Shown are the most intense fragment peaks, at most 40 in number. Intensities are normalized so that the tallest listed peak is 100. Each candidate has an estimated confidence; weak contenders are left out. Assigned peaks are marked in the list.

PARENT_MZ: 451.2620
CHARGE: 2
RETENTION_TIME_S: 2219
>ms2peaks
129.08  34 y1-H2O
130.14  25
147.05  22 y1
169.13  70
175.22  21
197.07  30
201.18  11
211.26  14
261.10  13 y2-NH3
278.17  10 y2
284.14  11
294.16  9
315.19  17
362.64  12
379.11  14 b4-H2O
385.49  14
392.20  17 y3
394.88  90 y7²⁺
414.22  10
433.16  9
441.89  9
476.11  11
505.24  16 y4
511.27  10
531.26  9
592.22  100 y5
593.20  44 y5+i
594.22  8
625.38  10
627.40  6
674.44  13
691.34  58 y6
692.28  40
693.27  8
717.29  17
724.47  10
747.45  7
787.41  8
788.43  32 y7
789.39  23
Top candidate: IPVSLNMK
Match probability: 99%
Modifications: none; Formula: C40H72N10O11S; Monoisotopic mass: 900.5103 Da; Error: -0.9 ppm; Intensity explained: 51%; Backbone bonds with an ion: 7 of 7; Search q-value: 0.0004; From protein: palmitoyl-protein hydrolase (lypla2.L, A0A1L8HFY0); Location: 62-69; Taxon: Xenopus laevis; Order taken from the database: none

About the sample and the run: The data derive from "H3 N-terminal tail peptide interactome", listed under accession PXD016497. organism=Xenopus laevis. Sample conditions: material: egg extract; extract: biotinylated H3.3 N-terminal tail peptide pull-down, streptavidin beads. Protease used: trypsin. MS2 spectra: HCD, acquired on Orbitrap Fusion. The fragment scans are low resolution (about ±0.5 m/z).